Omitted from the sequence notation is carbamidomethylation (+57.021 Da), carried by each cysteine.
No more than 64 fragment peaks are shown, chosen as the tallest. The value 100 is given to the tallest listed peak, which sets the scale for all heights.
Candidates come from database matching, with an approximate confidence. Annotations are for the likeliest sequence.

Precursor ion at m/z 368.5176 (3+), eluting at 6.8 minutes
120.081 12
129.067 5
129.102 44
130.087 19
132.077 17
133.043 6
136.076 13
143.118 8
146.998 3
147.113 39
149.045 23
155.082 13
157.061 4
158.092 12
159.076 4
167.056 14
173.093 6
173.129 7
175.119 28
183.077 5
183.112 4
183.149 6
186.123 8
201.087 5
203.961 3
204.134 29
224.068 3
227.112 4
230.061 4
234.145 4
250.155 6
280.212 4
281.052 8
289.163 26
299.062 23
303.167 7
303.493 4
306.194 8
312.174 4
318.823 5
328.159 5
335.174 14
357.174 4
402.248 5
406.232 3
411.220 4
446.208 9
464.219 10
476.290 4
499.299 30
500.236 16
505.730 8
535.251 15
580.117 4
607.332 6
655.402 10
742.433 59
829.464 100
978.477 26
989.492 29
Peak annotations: 175.119 -> y1, 289.163 -> y3, 402.248 -> y4, 499.299 -> y5, 250.155 -> y5²⁺, 655.402 -> y6, 742.433 -> y7, 829.464 -> y8, 989.492 -> y9, 158.092 -> y1-NH3, 406.232 -> y8-H2O²⁺, 133.043 -> immonium C(cam)
Suggested sequence: NCSSRPIGGR
ID confidence: 99%
PTMs: only the fixed ones
Monoisotopic mass: 1102.5302 Da
Precursor error: +0.7 ppm
Matched intensity: 39%
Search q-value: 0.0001
Protein: Keratin-associated protein 11-1 (KRTAP11-1, Q8IUC1)
Protein positions: 9-18
Neutral mass: 1102.531 Da
Order taken from the database: none

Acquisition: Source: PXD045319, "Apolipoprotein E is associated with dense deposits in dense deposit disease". Origin (species): Homo sapiens. The study compares the glomerular proteome of two forms of C3 glomerulopathy, dense deposit disease and C3 glomerulonephritis, to explain why deposits appear dense only in dense deposit disease. Glomeruli were laser-microdissected from kidney biopsies of patient cases and controls and analysed by label-free LC-MS/MS. Sample details: material: laser-microdissected glomeruli (FFPE kidney biopsy). Protease used: trypsin.